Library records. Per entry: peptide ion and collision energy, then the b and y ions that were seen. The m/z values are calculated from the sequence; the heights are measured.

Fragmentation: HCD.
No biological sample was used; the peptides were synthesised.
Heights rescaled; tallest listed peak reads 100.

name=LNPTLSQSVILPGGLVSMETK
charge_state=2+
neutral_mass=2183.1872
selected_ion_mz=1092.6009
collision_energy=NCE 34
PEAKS
[147.113,8] "y1"
[228.134,16] "b2"
[248.160,7] "y2"
[325.187,14] "b3"
[426.235,7] "b4"
[508.244,11] "y4"
[595.276,23] "y5"
[694.344,10] "y6"
[807.428,7] "y7"
[864.450,8] "y8"
[921.471,5] "y9"
[940.510,3] "b9"
[1018.524,100] "y10"
[1131.608,32] "y11"
[1244.692,14] "y12"
[1343.760,8] "y13"
[1430.792,12] "y14"
[1645.883,6] "y16"

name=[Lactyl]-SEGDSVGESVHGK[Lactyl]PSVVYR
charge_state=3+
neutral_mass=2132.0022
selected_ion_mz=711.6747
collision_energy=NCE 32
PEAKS
[160.060,20] "b1"
[175.119,38] "y1"
[289.103,33] "b2"
[346.124,33] "b3"
[360.706,3] "y6++"
[437.251,7] "y3"
[460.764,2] "y7++"
[461.151,11] "b4"
[489.274,1] "y8++"
[536.319,5] "y4"
[548.183,11] "b5"
[557.804,63] "y9++"
[607.338,6] "y10++"
[623.351,3] "y5"
[650.854,20] "y11++"
[715.375,11] "y12++"
[720.404,56] "y6"
[743.886,100] "y13++"
[793.420,18] "y14++"
[799.352,1] "b15++"
[836.936,16] "y15++"
[894.450,20] "y16++"
[920.520,11] "y7"
[922.961,46] "y17++"
[977.541,54] "y8"
[1019.416,1] "b10"
[1114.600,31] "y9"
[1213.497,1] "b12"
[1300.701,12] "y11"
[1486.765,2] "y13"

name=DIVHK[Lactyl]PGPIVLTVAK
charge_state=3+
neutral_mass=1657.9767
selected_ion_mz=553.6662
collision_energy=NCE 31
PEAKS
[147.113,21] "y1"
[159.113,4] "y3++"
[218.150,25] "y2"
[229.118,30] "b2"
[233.126,1] "b4++"
[266.179,2] "y5++"
[315.713,5] "y6++"
[317.218,18] "y3"
[333.184,8] "b5++"
[381.711,7] "b6++"
[410.222,27] "b7++"
[418.266,30] "y4"
[420.781,18] "y8++"
[458.748,25] "b8++"
[465.246,18] "b4"
[497.818,7] "y10++"
[515.290,9] "b9++"
[531.350,38] "y5"
[564.824,1] "b10++"
[597.876,3] "y11++"
[630.419,100] "y6"
[665.362,57] "b5"
[666.406,2] "y12++"
[715.940,2] "y13++"
[743.503,20] "y7"
[819.436,64] "b7"
[840.555,15] "y8"
[897.577,2] "y9"
[994.630,17] "y10"
[1029.573,12] "b9"
[1128.641,2] "b10"
[1194.746,1] "y11"

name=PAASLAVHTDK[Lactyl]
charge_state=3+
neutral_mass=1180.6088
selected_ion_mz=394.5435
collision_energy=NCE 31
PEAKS
[110.071,100] "y1++"
[169.097,23] "b2"
[219.134,3] "y1"
[240.134,16] "b3"
[286.637,28] "y4++"
[327.166,19] "b4"
[336.172,39] "y5++"
[371.690,4] "y6++"
[374.211,5] "b8++"
[428.232,21] "y7++"
[435.209,14] "y3"
[440.250,9] "b5"
[471.748,7] "y8++"
[507.267,7] "y9++"
[511.287,7] "b6"
[542.785,16] "y10++"
[572.267,20] "y4"
[671.336,7] "y5"
[742.373,18] "y6"
[855.457,5] "y7"
[942.489,9] "y8"

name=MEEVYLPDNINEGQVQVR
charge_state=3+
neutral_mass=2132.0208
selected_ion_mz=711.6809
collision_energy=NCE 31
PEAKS
[175.119,87] "y1"
[261.090,68] "b2"
[274.187,10] "y2"
[390.133,46] "b3"
[402.246,19] "y3"
[465.244,3] "y8++"
[489.201,23] "b4"
[501.314,32] "y4"
[629.373,4] "y5"
[652.265,25] "b5"
[684.847,19] "y12++"
[686.394,67] "y6"
[765.349,38] "b6"
[815.437,37] "y7"
[822.921,14] "y14++"
[929.480,100] "y8"
[1001.497,8] "y17++"
[1091.471,6] "b9"
[1204.555,8] "b10"
[1368.687,13] "y12"